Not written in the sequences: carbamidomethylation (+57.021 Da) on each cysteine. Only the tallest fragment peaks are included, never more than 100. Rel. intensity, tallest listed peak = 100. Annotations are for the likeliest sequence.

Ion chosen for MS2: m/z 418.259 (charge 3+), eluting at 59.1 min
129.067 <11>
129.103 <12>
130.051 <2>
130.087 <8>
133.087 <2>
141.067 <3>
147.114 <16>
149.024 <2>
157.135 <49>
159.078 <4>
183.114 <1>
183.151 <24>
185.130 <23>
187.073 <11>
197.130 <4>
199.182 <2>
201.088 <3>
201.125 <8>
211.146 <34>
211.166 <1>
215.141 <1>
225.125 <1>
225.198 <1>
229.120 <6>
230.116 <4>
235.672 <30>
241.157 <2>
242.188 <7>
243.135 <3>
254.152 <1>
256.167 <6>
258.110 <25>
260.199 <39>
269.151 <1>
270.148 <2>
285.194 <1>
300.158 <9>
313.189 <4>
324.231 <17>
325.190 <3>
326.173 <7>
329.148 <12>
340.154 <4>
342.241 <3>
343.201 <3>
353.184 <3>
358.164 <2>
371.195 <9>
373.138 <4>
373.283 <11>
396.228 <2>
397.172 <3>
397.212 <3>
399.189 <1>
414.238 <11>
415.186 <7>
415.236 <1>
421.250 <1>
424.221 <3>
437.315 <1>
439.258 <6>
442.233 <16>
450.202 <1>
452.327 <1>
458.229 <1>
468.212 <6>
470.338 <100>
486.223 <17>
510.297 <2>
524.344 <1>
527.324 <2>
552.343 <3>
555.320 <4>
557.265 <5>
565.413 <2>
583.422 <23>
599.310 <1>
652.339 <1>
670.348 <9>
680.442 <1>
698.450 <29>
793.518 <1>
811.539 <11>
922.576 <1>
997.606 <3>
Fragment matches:
- 147.114: y1 +K
- 260.199: y2 +L
- 373.283: y3 +I
- 470.338: y4 +P
- 235.672: y4++
- 583.422: y5 +L
- 698.450: y6 +D
- 811.539: y7 +L
- 997.606: y9 +GE
- 185.130: b2 +AI
- 256.167: b3 +A
- 313.189: b4 +G
- 442.233: b5 +E
- 555.320: b6 +L
- 670.348: b7 +D
- 129.103: y1-H2O
- 130.087: y1-NH3
- 242.188: y2-H2O
- 452.327: y4-H2O
- 680.442: y6-H2O
- 793.518: y7-H2O
- 922.576: y8-H2O
- 424.221: b5-H2O
- 652.339: b7-H2O
- 157.135: a2
- 285.194: a4
- 414.238: a5
- 527.324: a6
- 129.067: internal AG
- 159.078: internal GE-CO
- 183.151: internal LP-CO
- 187.073: internal GE
- 201.125: internal LD-CO
- 211.146: internal LP
- 215.141: internal EL-CO
- 225.125: internal EL-H2O
- 229.120: internal LD
- 243.135: internal EL
- 258.110: internal AGE
- 300.158: internal GEL
- 324.231: internal LPI
- 326.173: internal DLP
- 340.154: internal ELD-H2O
- 358.164: internal ELD
- 371.195: internal IAGE
- 415.186: internal GELD
- 437.315: internal LPIL
- 439.258: internal LDLP
First choice: AIAGELDLPILK, near certain
Molecular formula: C58H101N13O17
Intensity explained: 85%
Bonds covered: 10 of 11
Protein match: Nuclear valosin-containing protein-like (NVL, O15381)
Residues: 317-328
Measured neutral mass: 1251.755 Da

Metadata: Organism(s): Homo sapiens. Fragmentation = HCD.